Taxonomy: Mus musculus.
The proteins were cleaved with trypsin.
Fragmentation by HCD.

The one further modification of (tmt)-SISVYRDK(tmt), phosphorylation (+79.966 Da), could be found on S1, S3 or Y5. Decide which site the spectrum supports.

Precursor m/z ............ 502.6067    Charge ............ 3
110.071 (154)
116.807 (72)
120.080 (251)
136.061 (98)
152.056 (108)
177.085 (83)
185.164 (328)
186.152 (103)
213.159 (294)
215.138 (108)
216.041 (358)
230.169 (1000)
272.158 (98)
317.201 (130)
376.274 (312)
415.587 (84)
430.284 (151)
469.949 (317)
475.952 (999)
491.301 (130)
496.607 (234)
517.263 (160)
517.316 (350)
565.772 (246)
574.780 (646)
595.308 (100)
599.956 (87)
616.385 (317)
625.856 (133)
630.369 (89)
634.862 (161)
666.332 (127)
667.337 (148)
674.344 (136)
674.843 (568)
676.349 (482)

The modification lies on Y5, hence (tmt)-SISVY(ph)RDK(tmt). Looking at b3 at 517.316 and b4 at 616.385, the match is with Y5, not with S3. The evidence from b2 at 430.284, b3 at 517.316 and b4 at 616.385 fits Y5 and not S1.

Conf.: confident, 99%
Annotated peaks:
| m/z | ion |
|---|---|
| 216.041 | Imm-Y(ph) |
| 230.169 | whole tag |
| 317.201 | b1 |
| 376.274 | y1 |
| 430.284 | b2 |
| 469.949 | precursor-98^3+ |
| 491.301 | y2 |
| 496.607 | precursor-18^3+ |
| 517.316 | b3 |
| 565.772 | b7^2+ |
| 595.308 | y7^2+ |
| 616.385 | b4 |
| 630.369 | y3-17 |